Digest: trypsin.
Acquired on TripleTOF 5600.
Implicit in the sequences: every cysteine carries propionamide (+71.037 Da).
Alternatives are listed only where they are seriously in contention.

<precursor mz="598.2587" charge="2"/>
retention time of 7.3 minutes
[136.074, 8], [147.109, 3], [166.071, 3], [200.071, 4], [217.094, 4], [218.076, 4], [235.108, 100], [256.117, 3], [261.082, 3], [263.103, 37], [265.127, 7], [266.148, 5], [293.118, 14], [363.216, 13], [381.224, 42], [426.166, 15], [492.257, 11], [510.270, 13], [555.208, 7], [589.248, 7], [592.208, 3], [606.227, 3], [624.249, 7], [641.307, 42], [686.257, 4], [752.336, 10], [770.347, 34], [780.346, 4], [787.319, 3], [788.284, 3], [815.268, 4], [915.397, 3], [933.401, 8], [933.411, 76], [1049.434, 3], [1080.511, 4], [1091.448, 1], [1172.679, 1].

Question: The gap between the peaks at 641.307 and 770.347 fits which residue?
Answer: The interval measures 129.040 and matches glutamate (E), residue mass 129.043.

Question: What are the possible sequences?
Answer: DFYEMEPHK
Conf.: 0.99

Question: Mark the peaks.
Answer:
- 136.074: imm(Y)
- 235.108: a2
- 263.103: b2
- 363.216: y3-H2O
- 381.224: y3
- 426.166: b3
- 492.257: y4-H2O
- 510.270: y4
- 555.208: b4
- 589.248: precursor-H2O++
- 641.307: y5
- 752.336: y6-H2O
- 770.347: y6
- 915.397: y7-H2O
- 933.411: y7

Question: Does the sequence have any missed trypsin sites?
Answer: Zero missed sites.

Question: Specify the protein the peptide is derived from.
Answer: Alpha-1,4 glucan phosphorylase (A0A8C4DX29), residues 471 to 479; the same sequence is also encoded elsewhere (other genes: 8).

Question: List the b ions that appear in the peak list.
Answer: b2, b3 and b4.

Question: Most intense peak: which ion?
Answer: The peak at m/z 235.108 is a2: the first 2 residues (DF), charge 1+, minus CO.